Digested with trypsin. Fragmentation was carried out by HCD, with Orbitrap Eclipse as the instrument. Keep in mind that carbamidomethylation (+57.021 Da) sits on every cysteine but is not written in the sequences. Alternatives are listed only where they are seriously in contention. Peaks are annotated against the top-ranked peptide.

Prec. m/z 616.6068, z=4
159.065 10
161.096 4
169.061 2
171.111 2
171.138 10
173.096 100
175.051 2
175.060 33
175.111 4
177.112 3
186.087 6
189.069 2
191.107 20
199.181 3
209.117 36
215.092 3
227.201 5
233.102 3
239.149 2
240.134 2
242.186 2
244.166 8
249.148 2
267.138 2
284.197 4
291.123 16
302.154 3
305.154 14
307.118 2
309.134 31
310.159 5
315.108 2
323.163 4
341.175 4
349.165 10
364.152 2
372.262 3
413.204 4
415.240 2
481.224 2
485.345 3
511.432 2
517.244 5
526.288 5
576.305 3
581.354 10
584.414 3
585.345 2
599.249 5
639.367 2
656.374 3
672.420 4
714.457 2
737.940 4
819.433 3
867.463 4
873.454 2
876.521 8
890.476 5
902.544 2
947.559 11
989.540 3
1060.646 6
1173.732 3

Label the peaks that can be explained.
ion	m/z
y2	244.166
y3	372.262
y4	485.345
y5	584.414
y7	876.521
y8	947.559
y9	1060.646
y10	1173.732
y12^2	672.420
y13^2	737.940
b2	186.087
b7	656.374
b8	819.433
b9	890.476
b10	989.540
y5-NH3^2	284.197
b2-NH3	169.061
b9-NH3	873.454
b17-NH3^2	867.463

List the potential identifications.
ANVAKATYAVMGLLIAYQ(deam)VLKPK
Confidence in the match: strong, 95%

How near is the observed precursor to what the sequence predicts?
The deviation from the calculated m/z of 616.6065 is +0.4 ppm.

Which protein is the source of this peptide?
Neb-cGP, isoform A (Neb-cGP, Q9W2U8), residues 24 to 46.